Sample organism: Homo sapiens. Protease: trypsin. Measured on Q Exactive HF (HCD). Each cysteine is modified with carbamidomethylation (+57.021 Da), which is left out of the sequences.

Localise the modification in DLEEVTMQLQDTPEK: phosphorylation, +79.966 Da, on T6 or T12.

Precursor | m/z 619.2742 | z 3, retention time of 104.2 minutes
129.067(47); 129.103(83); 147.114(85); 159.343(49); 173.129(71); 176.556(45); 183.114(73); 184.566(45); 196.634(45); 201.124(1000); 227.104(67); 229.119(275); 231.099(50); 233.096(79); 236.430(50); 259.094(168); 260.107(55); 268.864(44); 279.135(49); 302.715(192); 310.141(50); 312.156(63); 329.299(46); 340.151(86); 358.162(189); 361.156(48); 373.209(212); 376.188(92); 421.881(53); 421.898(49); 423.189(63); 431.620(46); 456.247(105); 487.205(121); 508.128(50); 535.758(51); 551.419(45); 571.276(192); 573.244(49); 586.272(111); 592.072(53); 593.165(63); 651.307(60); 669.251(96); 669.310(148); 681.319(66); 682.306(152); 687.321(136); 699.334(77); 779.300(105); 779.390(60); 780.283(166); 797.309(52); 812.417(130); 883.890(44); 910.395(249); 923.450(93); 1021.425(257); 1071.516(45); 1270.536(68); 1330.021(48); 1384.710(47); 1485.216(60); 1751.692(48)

Supporting ion data: y5 at 669.251, b6 at 687.321 and y7 at 910.395. Fit: T12, not T6. Site: T12. Peptide: DLEEVTMQLQDT(ph)PEK.

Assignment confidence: 99%
Peaks accounted for: 147.114 is y1, 373.209 is y3, 669.251 is y5, 797.309 is y6, 910.395 is y7, 1270.536 is y10, 229.119 is b2, 358.162 is b3, 487.205 is b4, 586.272 is b5, 687.321 is b6, 129.103 is y1-H2O, 456.247 is y4-H3PO4, 571.276 is y5-H3PO4, 699.334 is y6-H3PO4, 779.300 is y6-H2O, 780.283 is y6-NH3, 812.417 is y7-H3PO4, 1021.425 is y8-NH3, 1071.516 is y9-H3PO4, 340.151 is b3-H2O, 669.310 is b6-H2O, 201.124 is a2, 227.104 is int PE, 231.099 is int EE-CO, 233.096 is int TM, 259.094 is int EE, 260.107 is int MQ, 361.156 is int TMQ